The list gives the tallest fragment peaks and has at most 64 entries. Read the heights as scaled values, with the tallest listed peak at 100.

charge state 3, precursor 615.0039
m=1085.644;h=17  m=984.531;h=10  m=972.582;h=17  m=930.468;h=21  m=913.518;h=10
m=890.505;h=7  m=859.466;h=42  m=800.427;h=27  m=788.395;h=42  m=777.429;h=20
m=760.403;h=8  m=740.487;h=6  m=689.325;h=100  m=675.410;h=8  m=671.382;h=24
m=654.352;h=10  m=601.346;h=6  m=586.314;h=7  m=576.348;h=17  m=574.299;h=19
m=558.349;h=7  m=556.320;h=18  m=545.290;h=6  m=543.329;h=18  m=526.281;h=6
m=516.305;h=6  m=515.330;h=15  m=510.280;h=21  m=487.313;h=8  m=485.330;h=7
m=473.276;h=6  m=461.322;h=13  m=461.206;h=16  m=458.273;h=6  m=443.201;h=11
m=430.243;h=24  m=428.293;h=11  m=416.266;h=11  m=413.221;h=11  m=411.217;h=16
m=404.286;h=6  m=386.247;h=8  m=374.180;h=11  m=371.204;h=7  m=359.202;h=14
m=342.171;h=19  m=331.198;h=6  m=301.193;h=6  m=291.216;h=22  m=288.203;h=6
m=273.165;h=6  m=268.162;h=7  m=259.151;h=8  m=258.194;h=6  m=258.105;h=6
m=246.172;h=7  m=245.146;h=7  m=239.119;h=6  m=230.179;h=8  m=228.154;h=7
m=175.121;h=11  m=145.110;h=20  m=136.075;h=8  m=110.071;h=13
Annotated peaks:
175.121,y1 +R
359.202,y3 +PS
430.243,y4 +A
543.329,y5 +L
671.382,y6 +Q
800.427,y7 +E
913.518,y8 +I
984.531,y9 +A
259.151,b1 +[iTRAQ4plex]-N
374.180,b2 +D
461.206,b3 +S
574.299,b4 +I
689.325,b5 +D
788.395,b6 +V
930.468,b8 +AA
342.171,y3-NH3
413.221,y4-NH3
654.352,y6-NH3
443.201,b3-H2O
760.403,a6
145.110,intact tag
Rank 1: [iTRAQ4plex]-NDSIDVAAIEQLAPSR
Confidence: confident
Modified residues: an iTRAQ 4-plex tag on the N-terminus
Molecular formula: C75[13C]3H131N22[15N]O28
Monoisotopic mass: 1841.9605 Da
Precursor error: +15.9 ppm
Matched intensity: 49%
Bonds covered: 14 of 15
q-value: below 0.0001
Protein: Aminodeoxychorismate/anthranilate synthase component II (DN052_12430, A0A2W1KEX1)
Protein's organism: Acidithiobacillus ferrooxidans
Order not fixed by the main ion series: P14-S15

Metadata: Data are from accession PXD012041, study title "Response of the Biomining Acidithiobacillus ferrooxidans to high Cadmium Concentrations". Source species: Acidithiobacillus ferrooxidans ATCC 53993. Experimental condition: strain: ATCC 53993; material: cells; itraq mix: control (114), adapted to 100 mM CdSO4 (115), 60 min shock in 75 mM CdSO4 (116). The protease used was trypsin. MS/MS acquired on TripleTOF 5600.